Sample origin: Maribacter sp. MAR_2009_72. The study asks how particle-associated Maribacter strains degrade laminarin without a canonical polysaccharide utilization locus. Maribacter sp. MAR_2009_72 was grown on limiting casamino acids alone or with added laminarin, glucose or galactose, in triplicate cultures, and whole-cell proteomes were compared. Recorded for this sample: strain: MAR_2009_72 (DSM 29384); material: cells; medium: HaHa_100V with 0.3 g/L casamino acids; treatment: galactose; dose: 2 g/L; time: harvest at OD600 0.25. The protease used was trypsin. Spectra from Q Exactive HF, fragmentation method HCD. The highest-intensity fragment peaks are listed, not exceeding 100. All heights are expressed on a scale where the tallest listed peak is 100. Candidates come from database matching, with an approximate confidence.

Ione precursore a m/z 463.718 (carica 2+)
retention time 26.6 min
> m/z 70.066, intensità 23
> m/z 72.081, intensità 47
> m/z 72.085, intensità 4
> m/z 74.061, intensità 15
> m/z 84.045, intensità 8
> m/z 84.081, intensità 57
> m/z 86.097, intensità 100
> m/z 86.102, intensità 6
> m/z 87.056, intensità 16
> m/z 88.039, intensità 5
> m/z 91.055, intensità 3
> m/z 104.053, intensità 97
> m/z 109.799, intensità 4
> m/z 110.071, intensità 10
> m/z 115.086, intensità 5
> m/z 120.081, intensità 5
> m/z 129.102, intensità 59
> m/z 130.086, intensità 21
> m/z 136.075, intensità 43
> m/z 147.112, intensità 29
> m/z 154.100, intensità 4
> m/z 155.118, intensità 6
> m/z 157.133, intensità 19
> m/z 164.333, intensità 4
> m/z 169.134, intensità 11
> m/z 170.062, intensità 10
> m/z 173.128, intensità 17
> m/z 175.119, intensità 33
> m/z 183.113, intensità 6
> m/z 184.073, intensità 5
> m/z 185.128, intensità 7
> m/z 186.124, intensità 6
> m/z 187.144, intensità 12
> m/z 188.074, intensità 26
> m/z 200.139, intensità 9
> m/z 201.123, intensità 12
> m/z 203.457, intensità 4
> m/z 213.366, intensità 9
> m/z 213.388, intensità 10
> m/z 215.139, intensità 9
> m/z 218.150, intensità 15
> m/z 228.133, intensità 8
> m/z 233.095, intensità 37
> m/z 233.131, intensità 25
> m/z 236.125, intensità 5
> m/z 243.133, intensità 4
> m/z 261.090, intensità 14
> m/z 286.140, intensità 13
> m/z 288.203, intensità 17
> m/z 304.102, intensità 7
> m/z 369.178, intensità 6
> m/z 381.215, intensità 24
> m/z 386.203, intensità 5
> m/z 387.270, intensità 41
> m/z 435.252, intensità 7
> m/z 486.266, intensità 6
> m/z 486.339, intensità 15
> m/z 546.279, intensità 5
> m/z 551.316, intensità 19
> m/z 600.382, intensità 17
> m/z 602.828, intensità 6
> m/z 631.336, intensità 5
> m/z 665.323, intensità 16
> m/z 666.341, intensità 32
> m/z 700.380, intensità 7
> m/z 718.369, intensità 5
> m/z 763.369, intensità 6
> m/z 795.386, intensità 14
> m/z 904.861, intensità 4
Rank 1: MEDGIYAK (0.85); alternatively MEDGLYAK (0.15)
Mods: none | Theoretical neutral mass: 925.4215 Da | Neutral mass: 925.421 Da | Stretches of unproven order: G4-I5
Explained peaks for the first candidate:
84.045: immonium E-H2O
84.081: immonium K-NH3
86.097: immonium L/I
88.039: immonium D
104.053: immonium M
129.102: y1-H2O
130.086: y1-NH3
136.075: immonium Y
147.112: y1
200.139: y2-H2O
201.123: y2-NH3
218.150: y2
233.095: a2
261.090: b2
286.140: DGI internal
381.215: y3
551.316: y5
666.341: y6
795.386: y7
Further peaks fit a co-eluting peptide: KSSTLGGSANVVIR/3 at m/z 463.60, with y1 175.119, y2 288.203, y3 387.270, y4 486.339, y5 600.382, b7 631.336, b8 718.369